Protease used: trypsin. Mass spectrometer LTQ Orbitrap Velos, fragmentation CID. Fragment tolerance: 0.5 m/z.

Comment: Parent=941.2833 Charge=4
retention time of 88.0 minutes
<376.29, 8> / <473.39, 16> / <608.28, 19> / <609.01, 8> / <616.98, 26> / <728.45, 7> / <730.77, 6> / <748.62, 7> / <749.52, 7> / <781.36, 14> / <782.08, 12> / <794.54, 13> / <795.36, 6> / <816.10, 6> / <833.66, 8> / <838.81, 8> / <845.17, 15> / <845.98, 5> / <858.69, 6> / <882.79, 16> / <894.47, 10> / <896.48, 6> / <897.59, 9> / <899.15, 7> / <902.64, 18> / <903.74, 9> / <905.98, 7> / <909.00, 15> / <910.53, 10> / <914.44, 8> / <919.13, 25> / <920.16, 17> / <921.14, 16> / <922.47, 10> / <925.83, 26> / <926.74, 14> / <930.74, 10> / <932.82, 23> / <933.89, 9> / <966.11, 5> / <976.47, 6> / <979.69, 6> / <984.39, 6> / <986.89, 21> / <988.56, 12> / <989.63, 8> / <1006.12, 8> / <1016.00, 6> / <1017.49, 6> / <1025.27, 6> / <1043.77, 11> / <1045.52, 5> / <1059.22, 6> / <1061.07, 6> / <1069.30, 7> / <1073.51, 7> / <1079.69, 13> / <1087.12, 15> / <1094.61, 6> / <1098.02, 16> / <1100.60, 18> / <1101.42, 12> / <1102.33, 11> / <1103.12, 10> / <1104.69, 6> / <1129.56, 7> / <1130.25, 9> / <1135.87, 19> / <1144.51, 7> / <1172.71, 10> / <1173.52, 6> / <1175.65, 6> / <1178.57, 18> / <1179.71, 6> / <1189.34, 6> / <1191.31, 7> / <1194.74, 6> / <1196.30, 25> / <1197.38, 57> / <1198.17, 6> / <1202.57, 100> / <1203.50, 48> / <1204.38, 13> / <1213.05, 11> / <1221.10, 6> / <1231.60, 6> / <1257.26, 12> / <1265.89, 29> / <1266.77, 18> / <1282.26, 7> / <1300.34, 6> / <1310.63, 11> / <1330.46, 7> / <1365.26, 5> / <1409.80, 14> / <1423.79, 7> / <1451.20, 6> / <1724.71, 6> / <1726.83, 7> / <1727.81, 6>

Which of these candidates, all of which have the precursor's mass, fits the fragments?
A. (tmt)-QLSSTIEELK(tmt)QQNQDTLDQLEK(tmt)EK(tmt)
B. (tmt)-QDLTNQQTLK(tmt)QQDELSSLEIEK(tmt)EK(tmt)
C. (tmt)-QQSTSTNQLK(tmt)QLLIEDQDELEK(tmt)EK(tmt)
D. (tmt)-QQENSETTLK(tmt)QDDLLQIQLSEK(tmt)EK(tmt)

Selected: A, (tmt)-QLSSTIEELK(tmt)QQNQDTLDQLEK(tmt)EK(tmt).

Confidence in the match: near certain
Marked peaks:
y(1): 376.29
y(5): 1104.69
y(6)(2+): 616.98
y(15)(3+): 845.17
y(16)(3+): 882.79
y(17)(3+): 925.83
y(22)(3+): 1098.02
y(23)(3+): 1135.87
b(7): 988.56
b(10)(2+): 794.54
b(11)(2+): 858.69
b(12)(2+): 922.47
b(13)(2+): 979.69
b(14)(2+): 1043.77
b(18)(2+): 1265.89
b(5)-H2O: 728.45
b(8)-NH3: 1100.60
a(9): 1202.57
b(7) M+1: 989.63